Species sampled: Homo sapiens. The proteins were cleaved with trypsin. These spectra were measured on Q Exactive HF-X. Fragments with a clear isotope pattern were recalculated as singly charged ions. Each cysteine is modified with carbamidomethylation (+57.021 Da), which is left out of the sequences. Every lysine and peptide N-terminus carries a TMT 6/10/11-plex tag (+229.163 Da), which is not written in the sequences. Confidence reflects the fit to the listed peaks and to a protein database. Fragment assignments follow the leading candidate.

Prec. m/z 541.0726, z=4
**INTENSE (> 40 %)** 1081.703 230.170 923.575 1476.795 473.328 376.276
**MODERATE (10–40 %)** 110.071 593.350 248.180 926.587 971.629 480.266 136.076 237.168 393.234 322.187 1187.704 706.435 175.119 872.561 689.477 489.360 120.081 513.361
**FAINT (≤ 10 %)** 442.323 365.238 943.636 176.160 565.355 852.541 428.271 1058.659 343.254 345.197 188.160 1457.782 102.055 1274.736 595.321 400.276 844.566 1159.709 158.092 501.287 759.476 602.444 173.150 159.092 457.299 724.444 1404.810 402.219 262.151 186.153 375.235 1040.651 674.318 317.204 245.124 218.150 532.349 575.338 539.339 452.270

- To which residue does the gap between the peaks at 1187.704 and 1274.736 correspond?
  Gap: 87.032 | Match: serine (S) | Residue mass: 87.032

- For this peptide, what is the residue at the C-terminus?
  The residue is lysine (K).

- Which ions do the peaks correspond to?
  - y1+, 376.276
- y2+, 473.328
- y2++, 237.168
- b1+, 345.197
- b2+, 402.219
- b3+, 759.476
- b4+, 872.561
- b5+, 971.629
- b6+, 1058.659
- b7+, 1187.704
- b8+, 1274.736
- b10+, 1476.795
- b4-NH3++, 428.271
- b6-H2O+, 1040.651
- a1+, 317.204
- a4+, 844.566
- a5+, 943.636
- a7+, 1159.709
- E immonium, 102.055
- cleaved tag, 230.170

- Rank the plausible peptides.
    DGKLVSESSDVLPK, 0.99

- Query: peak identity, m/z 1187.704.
  Assignment for m/z 1187.704: b7+, i.e. the first 7 residues (DGKLVSE), charge 1+.

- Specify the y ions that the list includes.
  y1 and y2.